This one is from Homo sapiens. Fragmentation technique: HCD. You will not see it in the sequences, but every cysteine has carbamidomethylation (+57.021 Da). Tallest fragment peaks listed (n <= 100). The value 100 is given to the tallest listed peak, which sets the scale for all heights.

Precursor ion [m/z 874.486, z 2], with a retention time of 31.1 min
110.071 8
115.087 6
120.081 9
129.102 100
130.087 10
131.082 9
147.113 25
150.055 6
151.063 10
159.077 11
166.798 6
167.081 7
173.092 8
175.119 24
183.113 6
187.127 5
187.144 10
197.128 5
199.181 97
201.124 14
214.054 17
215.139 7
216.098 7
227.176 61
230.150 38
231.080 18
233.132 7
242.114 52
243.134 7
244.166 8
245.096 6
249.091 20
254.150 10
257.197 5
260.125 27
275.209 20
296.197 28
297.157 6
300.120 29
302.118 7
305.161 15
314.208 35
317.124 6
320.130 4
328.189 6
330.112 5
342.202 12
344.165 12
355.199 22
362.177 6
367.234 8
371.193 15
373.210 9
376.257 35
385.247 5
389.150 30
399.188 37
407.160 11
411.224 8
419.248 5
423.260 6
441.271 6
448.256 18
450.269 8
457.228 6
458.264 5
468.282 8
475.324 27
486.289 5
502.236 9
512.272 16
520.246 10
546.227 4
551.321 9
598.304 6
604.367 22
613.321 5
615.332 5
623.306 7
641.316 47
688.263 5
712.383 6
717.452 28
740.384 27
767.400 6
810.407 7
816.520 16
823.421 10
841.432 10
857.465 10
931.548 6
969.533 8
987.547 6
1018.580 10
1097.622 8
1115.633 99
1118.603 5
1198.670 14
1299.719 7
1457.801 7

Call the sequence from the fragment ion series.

The neutral mass is 1746.957 Da for the 2+ precursor at m/z 874.486.

y ions, from the C-terminus, starting at water plus a proton (19.018):
y1 147.113: +128.095 = K
y2 275.209: +128.096 = K
y3 376.257: +101.048 = T
y4 475.324: +99.067 = V
y5 604.367: +129.043 = E
y6 717.452: +113.085 = L/I
y7 816.520: +99.068 = V
y8 931.548: +115.028 = D
y9 1018.580: +87.032 = S
y10 1115.633: +97.053 = P
From the last y ion to the whole peptide (MH+): 632.33 = a gap, left open

The b series goes from the N-terminus, and its starting value is a proton (1.007):
b2 227.176: +226.169 = possibly L/I + L/I
b3 314.208: +87.032 = S
b4 385.247: +71.039 = A
b5 486.289: +101.042 = T

From b 486.289, y 1115.633 and the neutral mass: 147.05 = M(+15.99)

That gives [gap 226.169]SATM(ox)PSDVLEVTKK; these steps do not settle the rest. L is written for L/I.

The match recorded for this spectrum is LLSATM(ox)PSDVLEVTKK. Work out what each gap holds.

LL weighs 226.168, for the gap of 226.169.
The whole peptide comes to 1746.944 Da, against 1746.957 measured.

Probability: 0.99
Peak assignments: y1-H2O = 129.102; y1-NH3 = 130.087; y1 = 147.113; a2 = 199.181; b2 = 227.176; internal-SAT-H2O = 242.114; y2-H2O = 257.197; internal-SAT = 260.125; y2 = 275.209; b3-H2O = 296.197; internal-PSD = 300.120; internal-ATM(ox)-H2O = 302.118; b3 = 314.208; internal-ATM(ox) = 320.130; internal-DVL = 328.189; internal-VLE = 342.202; b4-H2O = 367.234; internal-LSAT = 373.210; y3 = 376.257; b4 = 385.247; internal-PSDV = 399.188; internal-SATM(ox) = 407.160; internal-VLEV = 441.271; internal-DVLE = 457.228; internal-EVTK = 458.264; b5-H2O = 468.282; y4 = 475.324; b5 = 486.289; internal-PSDVL = 512.272; y5 = 604.367; internal-PSDVLE = 641.316; y6 = 717.452; y7 = 816.520; y8 = 931.548; y9 = 1018.580; y10-H2O = 1097.622; y10 = 1115.633; y11-CH4SO = 1198.670; y12-CH4SO = 1299.719